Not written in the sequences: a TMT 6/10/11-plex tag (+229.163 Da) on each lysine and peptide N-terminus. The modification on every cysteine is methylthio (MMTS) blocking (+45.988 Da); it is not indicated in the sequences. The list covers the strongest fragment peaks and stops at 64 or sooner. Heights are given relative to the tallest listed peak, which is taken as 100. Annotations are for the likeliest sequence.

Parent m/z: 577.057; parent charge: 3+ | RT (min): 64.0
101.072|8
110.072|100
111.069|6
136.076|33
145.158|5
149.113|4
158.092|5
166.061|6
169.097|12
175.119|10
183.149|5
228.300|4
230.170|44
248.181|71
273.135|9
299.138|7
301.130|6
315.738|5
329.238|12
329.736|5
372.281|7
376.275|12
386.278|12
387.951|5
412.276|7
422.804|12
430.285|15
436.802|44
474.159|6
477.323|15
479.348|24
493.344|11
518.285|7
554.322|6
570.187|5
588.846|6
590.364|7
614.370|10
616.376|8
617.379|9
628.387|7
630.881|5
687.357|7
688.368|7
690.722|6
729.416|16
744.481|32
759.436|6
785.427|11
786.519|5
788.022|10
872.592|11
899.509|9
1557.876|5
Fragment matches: 376.275: y1; 477.323: y2; 744.481: y5; 329.736: b2(2+); 386.278: b3(2+); 872.592: b4; 436.802: b4(2+); 493.344: b5(2+); 230.170: tag ion
Proposed sequence: AKLTIPAVTK, 0.99
PTMs: only the fixed ones | Calculated monoisotopic mass: 1728.1482 Da | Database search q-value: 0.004 | Stretches of unproven order: A1-K2, P6-V8

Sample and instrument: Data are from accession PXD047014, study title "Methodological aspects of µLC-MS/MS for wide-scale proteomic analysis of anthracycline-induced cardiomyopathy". The biological material was derived from Oryctolagus cuniculus. Experimental condition: strain: New Zealand White; material: left ventricular myocardium; tmt channels: daunorubicin-treated and saline control, 3 animals each. The enzyme used for digestion was trypsin. Fragment spectra were generated by HCD and measured on Q Exactive.